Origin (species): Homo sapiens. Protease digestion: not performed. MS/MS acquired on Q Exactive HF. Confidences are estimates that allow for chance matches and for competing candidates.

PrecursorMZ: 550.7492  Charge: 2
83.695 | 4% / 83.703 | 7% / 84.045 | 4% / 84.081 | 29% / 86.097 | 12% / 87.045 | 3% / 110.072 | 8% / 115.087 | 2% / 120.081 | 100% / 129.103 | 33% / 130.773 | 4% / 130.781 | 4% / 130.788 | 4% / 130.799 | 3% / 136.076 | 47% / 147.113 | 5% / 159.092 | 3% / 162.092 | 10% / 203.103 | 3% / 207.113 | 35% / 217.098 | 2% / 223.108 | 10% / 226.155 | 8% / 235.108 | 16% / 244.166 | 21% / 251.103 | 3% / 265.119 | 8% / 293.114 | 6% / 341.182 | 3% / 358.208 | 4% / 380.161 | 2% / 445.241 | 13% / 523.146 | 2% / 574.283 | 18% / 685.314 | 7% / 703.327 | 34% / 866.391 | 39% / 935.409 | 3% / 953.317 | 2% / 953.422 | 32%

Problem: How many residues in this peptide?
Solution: The peptide is 9 residues long.

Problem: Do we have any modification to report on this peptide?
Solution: Negative.

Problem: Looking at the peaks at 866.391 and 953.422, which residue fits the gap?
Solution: The step is 87.031; serine (S) has residue mass 87.032 and matches it.

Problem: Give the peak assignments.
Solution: {"120.081": "F immonium", "136.076": "Y immonium", "866.391": "y7", "207.113": "a2", "703.327": "y6", "129.103": "y1-18", "953.422": "y8", "84.081": "K-17 immonium", "244.166": "y2", "574.283": "y5", "235.108": "b2", "445.241": "y4", "223.108": "int(SY-28)", "226.155": "y2-18", "265.119": "int(YE-28)", "685.314": "y6-18", "293.114": "int(YE)", "147.113": "y1", "358.208": "y3", "84.045": "E-18 immonium", "341.182": "y3-17", "935.409": "y8-18", "251.103": "int(SY)", "217.098": "b2-18", "380.161": "b3-18"}

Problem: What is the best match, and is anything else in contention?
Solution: FSYEESNPK
Conf.: 0.99

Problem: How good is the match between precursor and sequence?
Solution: Error in ppm: +1.5 (calculated m/z 550.7484).

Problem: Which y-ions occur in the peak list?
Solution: y1, y2, y3, y4, y5, y6, y7 and y8.

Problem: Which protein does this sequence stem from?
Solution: Signal peptide peptidase (HM13, Q8TCT9), residues 344 to 352.

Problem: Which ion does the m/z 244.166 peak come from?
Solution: m/z 244.166: y2, the last 2 residues (PK), charge 1+.